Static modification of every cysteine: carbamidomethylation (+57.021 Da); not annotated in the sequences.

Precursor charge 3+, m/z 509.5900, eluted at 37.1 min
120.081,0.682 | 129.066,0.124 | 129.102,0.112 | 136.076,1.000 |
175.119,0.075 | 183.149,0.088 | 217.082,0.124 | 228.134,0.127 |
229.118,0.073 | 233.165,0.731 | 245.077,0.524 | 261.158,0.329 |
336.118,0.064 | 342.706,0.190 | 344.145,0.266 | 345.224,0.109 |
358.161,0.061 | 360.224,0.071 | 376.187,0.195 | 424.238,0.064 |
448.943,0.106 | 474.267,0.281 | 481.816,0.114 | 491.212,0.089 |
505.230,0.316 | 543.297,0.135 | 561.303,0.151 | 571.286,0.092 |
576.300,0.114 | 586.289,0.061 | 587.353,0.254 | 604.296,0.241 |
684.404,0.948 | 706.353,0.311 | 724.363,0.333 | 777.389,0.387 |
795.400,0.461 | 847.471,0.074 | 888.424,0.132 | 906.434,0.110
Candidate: FLDEVQAYSNVNK [99%]
Mods: none; Elemental formula: C68H103N17O23; Calculated monoisotopic mass: 1525.7413 Da; Precursor error: +4.5 ppm; Bond coverage: 9 of 12; Order taken from the database: F1-L2, V11-K13
Marked peaks:
120.081,0.682 F immonium | 129.066,0.124 n/a | 129.102,0.112 y_1-H2O | 136.076,1.000 Y immonium |
175.119,0.075 n/a | 183.149,0.088 n/a | 217.082,0.124 DE-CO internal | 228.134,0.127 VQ internal |
229.118,0.073 LD internal | 233.165,0.731 a_2 | 245.077,0.524 DE internal | 261.158,0.329 b_2 |
336.118,0.064 n/a | 342.706,0.190 n/a | 344.145,0.266 DEV internal | 345.224,0.109 n/a |
358.161,0.061 LDE internal | 360.224,0.071 y_3 | 376.187,0.195 b_3 | 424.238,0.064 n/a |
448.943,0.106 n/a | 474.267,0.281 y_4 | 481.816,0.114 n/a | 491.212,0.089 n/a |
505.230,0.316 b_4 | 543.297,0.135 n/a | 561.303,0.151 y_5 | 571.286,0.092 n/a |
576.300,0.114 a_5 | 586.289,0.061 b_5-H2O | 587.353,0.254 n/a | 604.296,0.241 b_5 |
684.404,0.948 n/a | 706.353,0.311 y_6-H2O | 724.363,0.333 y_6 | 777.389,0.387 y_7-H2O |
795.400,0.461 y_7 | 847.471,0.074 n/a | 888.424,0.132 n/a | 906.434,0.110 y_8-NH3

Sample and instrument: Sample: Homo sapiens. Digestion of the proteins employed trypsin. Ions fragmented via HCD.